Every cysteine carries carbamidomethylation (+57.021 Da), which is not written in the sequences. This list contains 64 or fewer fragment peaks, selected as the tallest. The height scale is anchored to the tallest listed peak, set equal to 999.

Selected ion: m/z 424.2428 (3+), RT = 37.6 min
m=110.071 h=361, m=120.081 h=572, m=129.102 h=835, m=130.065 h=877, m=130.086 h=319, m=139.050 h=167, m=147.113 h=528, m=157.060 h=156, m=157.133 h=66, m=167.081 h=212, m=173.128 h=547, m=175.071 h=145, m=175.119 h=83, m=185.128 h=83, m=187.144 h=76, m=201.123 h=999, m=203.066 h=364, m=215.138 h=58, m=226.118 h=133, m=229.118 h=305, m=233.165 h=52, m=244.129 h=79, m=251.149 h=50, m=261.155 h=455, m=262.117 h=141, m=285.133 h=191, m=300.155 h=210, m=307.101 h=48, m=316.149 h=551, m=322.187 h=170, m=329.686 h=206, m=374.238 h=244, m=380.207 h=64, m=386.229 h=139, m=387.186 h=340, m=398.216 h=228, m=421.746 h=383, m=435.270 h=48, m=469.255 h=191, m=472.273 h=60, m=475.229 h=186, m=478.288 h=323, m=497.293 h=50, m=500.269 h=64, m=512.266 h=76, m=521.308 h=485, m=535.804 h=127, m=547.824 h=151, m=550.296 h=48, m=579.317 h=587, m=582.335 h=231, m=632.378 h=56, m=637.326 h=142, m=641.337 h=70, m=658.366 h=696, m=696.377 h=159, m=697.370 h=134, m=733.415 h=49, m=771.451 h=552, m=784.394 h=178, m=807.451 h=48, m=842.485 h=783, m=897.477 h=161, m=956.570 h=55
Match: ISDIALHFLNK (high)
Formula: C59H95N15O16
Calculated monoisotopic mass: 1269.7081 Da
Error: -1.2 ppm
Intensity explained: 78%
Precursor neutral mass: 1269.707 Da
Stretches of unproven order: none
Assignments: 201.123 = b2, 129.102 = y1-H2O, 842.485 = y7, 658.366 = y5, 579.317 = y10^2, 120.081 = imm. F, 771.451 = y6, 316.149 = b3, 173.128 = a2, 147.113 = y1, 521.308 = y4, 261.155 = y2, 421.746 = y7^2, 203.066 = int SD, 110.071 = imm. H, 387.186 = int SDIA, 478.288 = y8^2, 130.086 = y1-NH3, 229.118 = int DI, 374.238 = y3, 398.216 = int LHF, 300.155 = int DIA, 329.686 = y5^2, 285.133 = int HF, 469.255 = int ALHF, 322.187 = int ALH, 897.477 = b8, 175.071 = int SD-CO, 386.229 = y6^2, 535.804 = y9^2, 185.128 = int IA, 244.129 = y2-NH3, 641.337 = y5-NH3, 157.133 = int IA-CO, 500.269 = b5, 472.273 = a5, 251.149 = int LH, 435.270 = int IALH

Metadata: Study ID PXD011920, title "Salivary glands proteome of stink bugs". Proteolysis was carried out with trypsin. Acquired on Q Exactive Plus.